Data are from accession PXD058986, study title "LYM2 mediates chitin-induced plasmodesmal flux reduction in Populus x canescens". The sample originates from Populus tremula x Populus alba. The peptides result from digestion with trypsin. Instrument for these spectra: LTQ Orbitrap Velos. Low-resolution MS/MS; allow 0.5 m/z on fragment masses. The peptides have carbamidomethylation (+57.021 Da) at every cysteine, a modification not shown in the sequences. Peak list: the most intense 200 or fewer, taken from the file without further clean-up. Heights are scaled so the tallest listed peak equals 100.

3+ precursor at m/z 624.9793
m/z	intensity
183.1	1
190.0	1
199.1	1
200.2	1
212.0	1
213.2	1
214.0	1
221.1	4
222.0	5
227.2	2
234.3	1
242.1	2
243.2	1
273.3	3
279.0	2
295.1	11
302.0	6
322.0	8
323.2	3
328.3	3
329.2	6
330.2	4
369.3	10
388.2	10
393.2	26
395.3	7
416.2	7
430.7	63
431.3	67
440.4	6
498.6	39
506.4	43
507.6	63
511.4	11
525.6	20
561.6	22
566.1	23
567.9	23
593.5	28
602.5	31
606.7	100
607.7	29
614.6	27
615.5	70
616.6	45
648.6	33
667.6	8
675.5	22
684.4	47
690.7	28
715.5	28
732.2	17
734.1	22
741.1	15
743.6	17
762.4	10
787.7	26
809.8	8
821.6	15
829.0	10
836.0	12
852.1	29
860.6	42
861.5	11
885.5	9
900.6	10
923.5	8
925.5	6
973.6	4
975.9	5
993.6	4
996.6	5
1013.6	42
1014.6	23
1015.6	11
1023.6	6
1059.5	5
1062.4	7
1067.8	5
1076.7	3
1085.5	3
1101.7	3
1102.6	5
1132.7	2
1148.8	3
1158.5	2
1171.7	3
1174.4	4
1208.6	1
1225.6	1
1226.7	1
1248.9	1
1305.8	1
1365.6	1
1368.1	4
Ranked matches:
#1 GLESGLRNDAPDAAIAM[+15.9949]R: 99%
Elemental formula: C76H129N25O28S | Calculated mass: 1871.9160 Da | Observed mass: 1871.916 Da | Order not fixed by the main ion series: G1-L2, S4-G5, L6-A10, P11-A14, A16-R18
Peaks accounted for:
y8(2+): 430.7
b10(2+): 507.6
b14(2+): 684.4
y4: 506.4
y8: 860.6
b10: 1013.6
b13(2+) or y6: 648.6
y16(2+): 852.1
y13(2+): 715.5
y3: 393.2
y15(2+): 787.7
b10 isotope: 1014.6
b14-H2O(2+): 675.5
y15(3+): 525.6
b15(2+): 741.1
y8 isotope: 861.5
b4-H2O: 369.3
b9-NH3: 925.5
b10-NH3: 996.6